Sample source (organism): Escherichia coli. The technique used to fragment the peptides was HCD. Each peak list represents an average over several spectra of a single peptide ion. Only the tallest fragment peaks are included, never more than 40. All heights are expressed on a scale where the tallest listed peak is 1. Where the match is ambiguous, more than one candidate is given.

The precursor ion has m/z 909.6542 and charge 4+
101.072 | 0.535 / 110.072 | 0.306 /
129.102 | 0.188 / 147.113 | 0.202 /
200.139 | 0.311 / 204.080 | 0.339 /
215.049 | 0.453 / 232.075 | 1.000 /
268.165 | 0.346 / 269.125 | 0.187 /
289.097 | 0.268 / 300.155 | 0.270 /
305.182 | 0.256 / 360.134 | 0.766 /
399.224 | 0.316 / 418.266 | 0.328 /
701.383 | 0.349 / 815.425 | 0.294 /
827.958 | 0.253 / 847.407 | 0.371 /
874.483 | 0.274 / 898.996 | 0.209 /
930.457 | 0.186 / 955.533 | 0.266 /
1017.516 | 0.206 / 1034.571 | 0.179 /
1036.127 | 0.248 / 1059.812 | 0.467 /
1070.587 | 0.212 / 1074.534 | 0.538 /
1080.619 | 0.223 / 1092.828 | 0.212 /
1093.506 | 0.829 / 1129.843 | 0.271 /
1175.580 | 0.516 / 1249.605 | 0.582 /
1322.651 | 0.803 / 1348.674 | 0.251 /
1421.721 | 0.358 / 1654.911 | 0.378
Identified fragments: {"y(1)": 147.113, "y(3)": 305.182, "y(4)": 418.266, "y(7)": 701.383, "y(8)": 815.425, "y(9)": 930.457, "y(10)": 1093.506, "y(12)": 1249.605, "y(13)": 1348.674, "y(27)+++": 1036.127, "y(28)+++": 1059.812, "y(29)+++": 1092.828, "b(2)": 232.075, "b(3)": 360.134, "y(1)-H2O": 129.102, "y(2)-H2O": 200.139, "a(2)": 204.080, "int. C(cam)Q": 289.097, "int. ADL": 300.155, "immonium Q": 101.072, "immonium H": 110.072}
Suggested sequence: AC(cam)QVAC(cam)SEWNDIRDEVGHC(cam)VGVYDNPADLSAK, probable
Modifications: carbamidomethylation on C2, carbamidomethylation on C6 and carbamidomethylation on C19 | Molecular formula: C151H231N45O54S3 | Calculated monoisotopic mass: 3634.5875 Da | Intensity explained: 56% | Bonds covered: 13 of 31 | Order not fixed by the main ion series: A1-C2, C6-C19, G21-V22, P26-D28, S30-A31